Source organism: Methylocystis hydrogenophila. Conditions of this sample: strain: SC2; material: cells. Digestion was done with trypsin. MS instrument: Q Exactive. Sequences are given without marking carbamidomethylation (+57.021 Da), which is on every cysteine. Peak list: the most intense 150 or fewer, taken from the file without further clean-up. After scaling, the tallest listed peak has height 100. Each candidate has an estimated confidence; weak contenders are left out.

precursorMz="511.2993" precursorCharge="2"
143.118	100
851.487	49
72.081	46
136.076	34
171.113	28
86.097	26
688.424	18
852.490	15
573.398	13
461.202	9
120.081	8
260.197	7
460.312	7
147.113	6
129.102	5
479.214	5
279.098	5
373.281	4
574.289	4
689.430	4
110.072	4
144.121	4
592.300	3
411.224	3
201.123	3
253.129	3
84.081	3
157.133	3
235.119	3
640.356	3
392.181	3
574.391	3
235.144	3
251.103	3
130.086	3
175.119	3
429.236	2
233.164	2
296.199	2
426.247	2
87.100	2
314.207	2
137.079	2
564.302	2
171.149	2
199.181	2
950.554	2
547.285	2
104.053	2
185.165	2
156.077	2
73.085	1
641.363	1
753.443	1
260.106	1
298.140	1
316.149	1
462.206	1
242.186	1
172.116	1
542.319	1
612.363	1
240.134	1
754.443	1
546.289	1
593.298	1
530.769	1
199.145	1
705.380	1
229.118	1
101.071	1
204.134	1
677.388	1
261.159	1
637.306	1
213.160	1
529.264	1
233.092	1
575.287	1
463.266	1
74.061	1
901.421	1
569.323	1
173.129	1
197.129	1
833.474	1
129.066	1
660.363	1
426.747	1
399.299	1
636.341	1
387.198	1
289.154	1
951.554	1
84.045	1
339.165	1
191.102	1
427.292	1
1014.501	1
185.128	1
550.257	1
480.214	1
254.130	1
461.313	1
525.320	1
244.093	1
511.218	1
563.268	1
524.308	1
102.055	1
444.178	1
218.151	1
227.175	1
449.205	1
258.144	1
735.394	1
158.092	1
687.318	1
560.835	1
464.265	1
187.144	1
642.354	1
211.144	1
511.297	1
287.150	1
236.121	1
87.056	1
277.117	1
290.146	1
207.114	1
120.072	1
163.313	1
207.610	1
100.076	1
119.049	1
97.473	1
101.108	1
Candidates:
  AVYDLSLLK - secure, 99%
Mods: none
Explained intensity: 80%
Source protein: DUF1849 family protein (EHO51_11970, A0A3G8M5W7)
Position in protein: 33-41
Precursor neutral mass: 1020.584 Da
Assigned peaks:
- V immonium, 72.081
- V immonium M+1, 73.085
- K-NH3 immonium, 84.081
- L/I immonium, 86.097
- L/I immonium M+1, 87.100
- K immonium, 101.108
- y1-H2O, 129.102
- y1-NH3, 130.086
- Y immonium, 136.076
- Y immonium M+1, 137.079
- a2, 143.118
- a2 M+1, 144.121
- y1, 147.113
- b2, 171.113
- b2 M+1, 172.116
- internal LS-CO, 173.129
- internal LL-CO, 199.181
- internal LS, 201.123
- internal LL, 227.175
- internal DL, 229.118
- y2-H2O, 242.186
- internal YD-CO, 251.103
- y2, 260.197
- internal YD, 279.098
- internal LSL-H2O, 296.199
- internal DLS-H2O, 298.140
- internal LSL, 314.207
- internal DLS, 316.149
- y3, 373.281
- internal YDL, 392.181
- y7++, 426.247
- y7++ M+1, 426.747
- internal LSLL, 427.292
- internal DLSL, 429.236
- b4, 449.205
- y4, 460.312
- y4 M+1, 461.313
- internal YDLS, 479.214
- internal YDLS M+1, 480.214
- prec++, 511.297
- y5, 573.398
- y6, 688.424
- y6 M+1, 689.430
- y7-H2O, 833.474
- y7, 851.487
- y7 M+1, 852.490
- y8, 950.554
- y8 M+1, 951.554